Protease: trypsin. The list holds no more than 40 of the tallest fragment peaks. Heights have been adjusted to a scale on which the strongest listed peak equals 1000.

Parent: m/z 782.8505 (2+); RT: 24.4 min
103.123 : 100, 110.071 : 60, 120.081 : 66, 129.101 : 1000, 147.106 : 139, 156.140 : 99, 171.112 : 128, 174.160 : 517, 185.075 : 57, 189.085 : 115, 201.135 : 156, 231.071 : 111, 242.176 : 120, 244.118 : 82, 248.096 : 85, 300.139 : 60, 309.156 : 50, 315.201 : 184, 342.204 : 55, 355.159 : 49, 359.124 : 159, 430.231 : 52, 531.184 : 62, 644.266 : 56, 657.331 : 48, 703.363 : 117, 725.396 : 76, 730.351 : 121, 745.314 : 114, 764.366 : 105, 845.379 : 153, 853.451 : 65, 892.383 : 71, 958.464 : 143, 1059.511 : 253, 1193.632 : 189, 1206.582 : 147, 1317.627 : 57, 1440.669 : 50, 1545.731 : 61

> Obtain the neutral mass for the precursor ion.
From (m/z − 1.00728) × 2 we get 1563.686 Da.

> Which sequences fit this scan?
  DDQFTLDYHDPAK (prob. 0.99)

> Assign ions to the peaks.
y3	315.201
y4	430.231
y6	730.351
y7	845.379
y8	958.464
y9	1059.511
y10	1206.582
b3	359.124
y1-H2O	129.101
int DYHD	531.184
immonium H	110.071
immonium F	120.081

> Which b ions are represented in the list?
b3.

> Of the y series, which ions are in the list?
y3, y4, y6, y7, y8, y9 and y10.

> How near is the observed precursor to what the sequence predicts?
Error +1.5 ppm vs. calculated m/z 782.8494.